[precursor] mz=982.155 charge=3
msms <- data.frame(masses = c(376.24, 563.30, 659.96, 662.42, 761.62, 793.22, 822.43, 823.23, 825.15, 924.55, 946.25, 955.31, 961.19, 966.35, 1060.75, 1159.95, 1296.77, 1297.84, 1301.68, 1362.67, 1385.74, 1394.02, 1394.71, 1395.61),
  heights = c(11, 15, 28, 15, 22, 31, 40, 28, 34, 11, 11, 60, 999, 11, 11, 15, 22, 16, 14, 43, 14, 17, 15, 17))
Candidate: (tmt)-GFEVVYM(ox)TEPIDEYC(cam)VQQLK(tmt) with a sodium ion in place of a proton (+21.982 Da); the site is not settled - 40%
Measured neutral mass: 2943.443 Da
Peak annotations:
- 563.30: b3
- 662.42: b4
- 761.62: b5
- 822.43: y11^2+
- 825.15: b12^2+
- 924.55: b6
- 1296.77: y8
- 1297.84: y8 13C
- 1301.68: b9

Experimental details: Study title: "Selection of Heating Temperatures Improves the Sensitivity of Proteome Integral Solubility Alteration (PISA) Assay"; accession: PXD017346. Source organism: Homo sapiens. Sample details: material: cell line lysate. Proteins were cut into peptides with trypsin. Acquisition: CID on Orbitrap Fusion. MS2 resolution: low (0.5 m/z tolerance).